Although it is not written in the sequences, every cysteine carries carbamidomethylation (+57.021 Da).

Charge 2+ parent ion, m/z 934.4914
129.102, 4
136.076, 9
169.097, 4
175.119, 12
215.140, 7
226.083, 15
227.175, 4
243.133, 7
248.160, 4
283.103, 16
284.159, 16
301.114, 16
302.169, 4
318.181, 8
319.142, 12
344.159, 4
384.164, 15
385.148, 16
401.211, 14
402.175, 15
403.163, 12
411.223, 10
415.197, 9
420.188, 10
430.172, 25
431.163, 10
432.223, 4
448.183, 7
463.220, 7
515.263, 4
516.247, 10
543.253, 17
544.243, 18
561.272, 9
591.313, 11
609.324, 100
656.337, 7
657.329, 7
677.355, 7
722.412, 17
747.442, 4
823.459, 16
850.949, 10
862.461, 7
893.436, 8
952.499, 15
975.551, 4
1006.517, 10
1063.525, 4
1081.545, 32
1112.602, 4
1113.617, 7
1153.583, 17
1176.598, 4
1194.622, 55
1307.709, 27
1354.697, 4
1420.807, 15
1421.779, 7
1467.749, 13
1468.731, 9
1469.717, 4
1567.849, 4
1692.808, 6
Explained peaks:
609.324  y5
1194.622  y10
1081.545  y9
1307.709  y11
430.172  b4-H2O
544.243  b5-NH3
543.253  b5-H2O
722.412  y6
823.459  y7
301.114  b3
283.103  b3-H2O
226.083  b2-H2O
952.499  y8
1420.807  y12
319.142  int. NGF
591.313  y5-H2O
411.223  y3
420.188  a4
431.163  b4-NH3
561.272  b5
136.076  immonium Y
318.181  int. GFL
463.220  int. PTYT
243.133  int. LE
657.329  b6-NH3
215.140  int. TL
448.183  b4
656.337  b6-H2O
248.160  y2
1567.849  y13
1063.525  y9-H2O
432.223  int. NGFL
129.102  y1-H2O
1176.598  y10-H2O
227.175  int. LI
Proposed peptide: ENGFLILEETLPTYTK
Probability: 0.99
Alternatives: none
Formula: C86H134N18O28
Error: +3.6 ppm
Matched intensity: 67%
Bonds covered: 11 of 15
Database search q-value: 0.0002

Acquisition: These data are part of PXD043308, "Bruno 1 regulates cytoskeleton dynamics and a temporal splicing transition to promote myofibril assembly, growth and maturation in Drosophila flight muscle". The analysed material came from Drosophila melanogaster. The sample: material: flight muscle. Proteolysis: trypsin. Instrument: Q Exactive HF, HCD.